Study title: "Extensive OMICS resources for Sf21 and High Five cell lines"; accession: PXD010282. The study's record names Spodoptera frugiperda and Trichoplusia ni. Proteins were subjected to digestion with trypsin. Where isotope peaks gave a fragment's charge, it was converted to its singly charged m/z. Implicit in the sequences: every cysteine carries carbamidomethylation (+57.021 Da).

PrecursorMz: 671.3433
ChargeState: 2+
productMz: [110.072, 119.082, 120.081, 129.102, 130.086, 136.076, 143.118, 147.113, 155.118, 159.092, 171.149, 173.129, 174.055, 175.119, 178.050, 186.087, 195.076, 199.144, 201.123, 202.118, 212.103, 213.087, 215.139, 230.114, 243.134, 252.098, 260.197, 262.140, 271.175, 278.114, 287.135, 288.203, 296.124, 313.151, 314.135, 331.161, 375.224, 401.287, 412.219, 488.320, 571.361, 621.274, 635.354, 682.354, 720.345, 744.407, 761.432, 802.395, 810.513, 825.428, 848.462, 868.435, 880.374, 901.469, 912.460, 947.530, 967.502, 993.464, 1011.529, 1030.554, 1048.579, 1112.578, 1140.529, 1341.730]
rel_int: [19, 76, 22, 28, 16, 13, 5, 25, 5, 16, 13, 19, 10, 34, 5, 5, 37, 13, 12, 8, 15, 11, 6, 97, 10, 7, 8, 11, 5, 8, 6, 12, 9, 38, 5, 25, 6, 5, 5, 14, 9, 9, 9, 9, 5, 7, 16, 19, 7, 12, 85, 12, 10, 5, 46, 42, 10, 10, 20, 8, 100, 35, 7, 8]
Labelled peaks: 175.119 [y1] | 288.203 [y2] | 401.287 [y3] | 488.320 [y4] | 635.354 [y5] | 825.428 [y6] | 912.460 [y7] | 1011.529 [y8] | 1112.578 [y9] | 230.114 [b2] | 331.161 [b3] | 271.175 [y2-NH3] | 761.432 [y6-CH4SO] | 848.462 [y7-CH4SO] | 947.530 [y8-CH4SO] | 1048.579 [y9-CH4SO] | 212.103 [b2-H2O] | 213.087 [b2-NH3] | 313.151 [b3-H2O] | 314.135 [b3-NH3] | 412.219 [b4-H2O] | 202.118 [a2] | 159.092 [W immonium]
Proposed sequence: TQTVSW(+3.99)M(+15.99)SILR 90%
Chemical formula: C57H96N16O19S | Precursor error: -2.8 ppm | Matched intensity: 55% | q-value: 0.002 | Stretches of unproven order: T1-Q2